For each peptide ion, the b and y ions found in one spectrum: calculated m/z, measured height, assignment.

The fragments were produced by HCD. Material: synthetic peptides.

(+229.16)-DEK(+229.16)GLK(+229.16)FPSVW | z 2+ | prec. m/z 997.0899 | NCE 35
205.10 7 y1
304.17 8 y2
345.20 24 b1
474.24 10 b2
488.25 12 y4
501.31 2 b5^2+
635.32 6 y5
679.93 94 b6^2+
753.47 100 b7^2+
760.47 13 y9^2+
801.99 11 b8^2+
824.99 41 y10^2+
831.50 48 b3
845.51 83 b9^2+
888.52 12 b4
895.04 55 b10^2+
992.58 11 y6
1001.60 16 b5
1105.66 2 y7
1162.68 8 y8
1358.86 9 b6
1505.93 8 b7
1648.98 3 y10

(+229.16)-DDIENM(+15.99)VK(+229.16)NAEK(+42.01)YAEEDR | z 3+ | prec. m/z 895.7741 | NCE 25
175.12 100 y1
290.15 72 y2
345.20 46 b1
419.19 42 y3
460.22 97 b2
573.31 16 b3
702.35 31 b4
710.38 49 b8^2+
767.40 28 b9^2+
802.92 23 b10^2+
812.41 28 y11^2+
867.44 79 b11^2+
992.49 28 y14^2+
1069.55 24 b14^2+
1113.55 47 y16^2+
1134.07 26 b15^2+
1171.06 34 y17^2+
1198.59 42 b16^2+
1256.10 73 b17^2+

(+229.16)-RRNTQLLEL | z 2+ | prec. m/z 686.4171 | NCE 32
261.14 3 y2
386.27 7 b1
443.26 13 b5^2+
499.81 15 b6^2+
556.35 25 b7^2+
620.87 100 b8^2+
656.42 22 b3
986.56 4 y8

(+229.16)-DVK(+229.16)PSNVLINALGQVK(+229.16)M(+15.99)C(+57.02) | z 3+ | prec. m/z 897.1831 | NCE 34
179.05 2 y1
326.08 2 y2
345.20 8 b1
401.27 8 b3^2+
444.27 3 b2
484.25 1 y6^2+
493.31 3 b5^2+
540.79 1 y7^2+
550.33 45 b6^2+
599.86 77 b7^2+
656.41 100 b8^2+
683.34 9 y3
712.95 41 b9^2+
769.97 50 b10^2+
782.41 5 y4
801.52 9 b3
805.49 37 b11^2+
862.03 9 b12^2+
890.54 4 b13^2+
896.49 1 y14^2+
910.47 2 y5
954.57 4 b14^2+
967.49 12 y6
1004.10 2 b15^2+
1080.57 5 y7
1099.65 4 b6
1151.61 3 y8
1198.72 5 b7
1265.65 4 y9
1311.80 5 b8
1378.74 2 y10
1424.89 2 b9

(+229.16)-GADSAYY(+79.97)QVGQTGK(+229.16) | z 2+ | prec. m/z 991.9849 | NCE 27
287.19 5 b1
358.23 10 b2
376.28 12 y1
433.30 22 y2
473.26 100 b3
534.34 23 y3
560.29 13 b4
631.32 19 b5
662.40 6 y4
719.42 36 y5
794.39 10 b6
818.49 11 y6
946.55 9 y7
1037.42 7 b7
1165.48 7 b8
1189.58 5 y8
1264.54 12 b9
1321.57 4 b10
1352.64 7 y9
1423.68 4 y10
1449.62 6 b11
1510.71 22 y11
1550.67 1 b12
1607.69 2 b13
1625.74 4 y12

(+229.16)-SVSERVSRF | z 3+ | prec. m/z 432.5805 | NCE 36
166.09 12 y1
317.20 64 b1
322.19 7 y2
332.70 24 y5^2+
394.73 46 b5^2+
397.22 5 y6^2+
409.22 63 y3
416.27 100 b2
440.74 9 y7^2+
444.26 10 b6^2+
487.78 41 b7^2+
490.27 15 y8^2+
503.30 70 b3
508.29 70 y4
632.35 33 b4
664.39 1 y5
974.55 1 b7

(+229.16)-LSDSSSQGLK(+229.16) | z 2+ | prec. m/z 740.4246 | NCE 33
343.25 50 b1
376.28 63 y1
430.29 14 b2
489.36 10 y2
545.31 100 b3
546.38 33 y3
632.35 15 b4
674.44 12 y4
719.38 19 b5
761.47 20 y5
806.41 13 b6
848.50 15 y6
934.47 17 b7
935.54 73 y7
991.49 24 b8
1050.56 14 y8
1104.57 24 b9
1137.59 45 y9

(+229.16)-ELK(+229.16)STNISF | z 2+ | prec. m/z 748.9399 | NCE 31
166.09 3 y1
253.12 3 y2
359.21 10 b1
458.80 4 b4^2+
472.30 4 b2
509.32 11 b5^2+
566.34 100 b6^2+
622.88 93 b7^2+
666.40 82 b8^2+
829.55 3 b3
916.59 2 b4
1017.63 2 b5
1025.58 6 y7
1131.68 6 b6
1138.67 7 y8
1244.76 1 b7

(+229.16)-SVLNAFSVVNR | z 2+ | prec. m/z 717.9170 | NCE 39
175.12 89 y1
289.16 17 y2
317.20 100 b1
388.23 13 y3
416.27 77 b2
487.30 10 y4
529.35 48 b3
574.33 14 y5
643.40 67 b4
714.43 78 b5
721.40 18 y6
792.44 21 y7
861.50 31 b6
906.48 37 y8
948.54 49 b7
1019.56 42 y9
1047.60 15 b8
1118.63 20 y10
1146.67 6 b9
1260.71 19 b10

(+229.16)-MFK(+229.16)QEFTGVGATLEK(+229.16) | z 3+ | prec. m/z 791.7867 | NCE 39
361.21 26 b1
376.28 100 y1
497.30 11 b4^2+
505.32 31 y2
508.28 12 b2
561.82 38 b5^2+
618.40 12 y3
635.36 17 b6^2+
685.88 14 b7^2+
714.39 28 b8^2+
719.45 12 y4
763.93 15 b9^2+
790.49 7 y5
792.44 76 b10^2+
827.96 6 b11^2+
847.51 25 y6
865.54 8 b3
993.60 7 b4
1003.60 10 y8
1104.65 7 y9
1122.64 8 b5
1251.71 8 y10
1427.78 17 b8

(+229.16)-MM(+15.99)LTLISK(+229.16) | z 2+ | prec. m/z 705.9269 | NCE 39
361.21 100 b1
376.28 58 y1
463.31 97 y2
508.25 18 b2
576.39 45 y3
621.33 7 b3
689.48 35 y4
722.38 9 b4
790.52 25 y5
835.46 8 b5
903.61 12 y6
948.55 5 b6
1035.58 2 b7
1050.64 1 y7

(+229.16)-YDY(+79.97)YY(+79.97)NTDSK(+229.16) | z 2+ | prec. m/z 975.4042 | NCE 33
376.28 23 y1
393.23 23 b1
463.31 100 y2
508.26 51 b2
578.33 12 y3
679.38 11 y4
751.29 12 b3
793.43 8 y5
914.35 8 b4
1036.45 7 y6
1157.38 6 b5
1199.52 5 y7
1271.43 3 b6
1442.55 10 y8
1487.50 23 b8
1557.57 9 y9

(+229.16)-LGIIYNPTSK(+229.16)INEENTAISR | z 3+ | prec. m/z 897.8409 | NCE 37
175.12 50 y1
262.15 11 y2
343.25 56 b1
375.24 7 y3
400.28 64 b2
446.27 12 y4
513.36 100 b3
547.32 11 y5
626.44 80 b4
661.36 28 y6
752.42 13 y11^2+
773.47 31 b10^2+
789.51 41 b5
795.94 19 y12^2+
830.02 15 b11^2+
894.99 65 y14^2+
903.55 58 b6
919.45 11 y8
951.56 10 b13^2+
952.01 31 y15^2+
1016.08 12 b14^2+
1090.08 13 y17^2+
1123.63 8 b16^2+
1146.57 22 y10
1159.14 12 b17^2+
1175.13 15 y19^2+